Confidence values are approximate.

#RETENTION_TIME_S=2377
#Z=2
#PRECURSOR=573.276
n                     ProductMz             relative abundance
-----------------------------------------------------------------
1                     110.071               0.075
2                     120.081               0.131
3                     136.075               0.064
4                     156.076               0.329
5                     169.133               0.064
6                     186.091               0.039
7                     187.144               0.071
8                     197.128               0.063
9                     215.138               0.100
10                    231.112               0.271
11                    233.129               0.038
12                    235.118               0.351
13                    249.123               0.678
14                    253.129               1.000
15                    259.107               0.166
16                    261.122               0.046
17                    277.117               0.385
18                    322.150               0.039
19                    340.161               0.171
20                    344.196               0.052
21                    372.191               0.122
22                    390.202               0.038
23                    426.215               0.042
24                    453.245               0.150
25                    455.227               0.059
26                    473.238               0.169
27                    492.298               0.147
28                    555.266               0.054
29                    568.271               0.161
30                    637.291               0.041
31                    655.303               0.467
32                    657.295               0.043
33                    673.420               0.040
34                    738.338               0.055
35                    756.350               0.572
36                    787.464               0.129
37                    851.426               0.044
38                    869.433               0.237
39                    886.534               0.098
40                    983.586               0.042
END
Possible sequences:
* EFLTSDLSPH 0.99
PTMs: none | Molecular formula: C51H76N12O18 | Theoretical neutral mass: 1144.5401 Da | Share of listed intensity explained: 83% | Bond coverage: 8 of 9 | Protein: Fibronectin type III domain-containing protein 11 (FNDC11, Q9BVV2) | Location: 50-59 | Organism: Homo sapiens | Order not fixed by the main ion series: E1-F2
Ion assignments: 110.07 imm(H) | 120.08 imm(F) | 156.08 y1 | 187.14 internal LT-CO | 197.13 internal LT-H2O | 215.14 internal LT | 235.12 y2-H2O | 249.12 a2 | 253.13 y2 | 259.11 b2-H2O | 277.12 b2 | 322.15 y3-H2O | 340.16 y3 | 372.19 b3-H2O | 390.20 b3 | 426.22 y8-H2O^2+ | 453.25 y4 | 473.24 b4-H2O | 568.27 y5 | 637.29 y6-H2O | 655.30 y6 | 738.34 y7-H2O | 756.35 y7 | 851.43 y8-H2O | 869.43 y8

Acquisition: The sample material stems from Homo sapiens. Acquired with HCD fragmentation.